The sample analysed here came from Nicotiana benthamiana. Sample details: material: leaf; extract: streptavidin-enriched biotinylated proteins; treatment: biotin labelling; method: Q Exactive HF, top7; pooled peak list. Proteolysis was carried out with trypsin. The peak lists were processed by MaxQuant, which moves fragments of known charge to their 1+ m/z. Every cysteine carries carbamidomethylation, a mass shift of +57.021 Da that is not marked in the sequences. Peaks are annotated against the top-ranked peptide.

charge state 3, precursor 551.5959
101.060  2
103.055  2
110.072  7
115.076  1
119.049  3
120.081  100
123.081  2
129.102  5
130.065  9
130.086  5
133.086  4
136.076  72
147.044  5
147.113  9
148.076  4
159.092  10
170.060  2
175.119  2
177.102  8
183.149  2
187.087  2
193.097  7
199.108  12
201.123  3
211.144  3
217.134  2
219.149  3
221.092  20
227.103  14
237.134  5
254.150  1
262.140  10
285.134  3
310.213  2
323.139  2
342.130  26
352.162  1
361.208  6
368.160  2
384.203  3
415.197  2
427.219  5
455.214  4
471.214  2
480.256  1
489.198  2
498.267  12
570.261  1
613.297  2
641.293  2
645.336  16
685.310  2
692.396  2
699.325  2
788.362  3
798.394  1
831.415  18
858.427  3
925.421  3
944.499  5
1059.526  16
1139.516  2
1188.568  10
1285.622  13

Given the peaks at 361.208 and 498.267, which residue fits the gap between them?
That is a gap of 137.059, so it matches histidine (H) (residue mass 137.059).

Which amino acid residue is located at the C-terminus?
Lysine (K)

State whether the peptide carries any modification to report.
No, nothing to report.

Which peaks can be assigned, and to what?
ion	m/z
imm F	120.081
imm Y	136.076
PED internal	342.130
b2	221.092
y6	831.415
y8	1059.526
y5	645.336
PE internal	227.103
y10	1285.622
PE-28 internal	199.108
y4	498.267
y2	262.140
imm W	159.092
y9	1188.568
y1	147.113
a2	193.097
imm H	110.072
y3	361.208
y1-17	130.086
y1-18	129.102
HV internal	237.134
y7	944.499
PEDI internal	455.214
FHV internal	384.203
FH internal	285.134
PEDIWF internal	788.362
WFH internal	471.214
b3	368.160
PEDIW internal	641.293
FPED internal	489.198
DIW internal	415.197
HVD internal	352.162
y4-18	480.256

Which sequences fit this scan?
YGFPEDIWFHVDK, high

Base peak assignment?
At m/z 120.081 the ion is imm F, which denotes the immonium ion of phenylalanine.

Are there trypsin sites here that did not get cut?
No missed sites.

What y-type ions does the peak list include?
y1, y2, y3, y4, y5, y6, y7, y8, y9 and y10.

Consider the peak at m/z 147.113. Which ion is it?
The signal at m/z 147.113 is annotated y1: the last residue (K), charge 1+.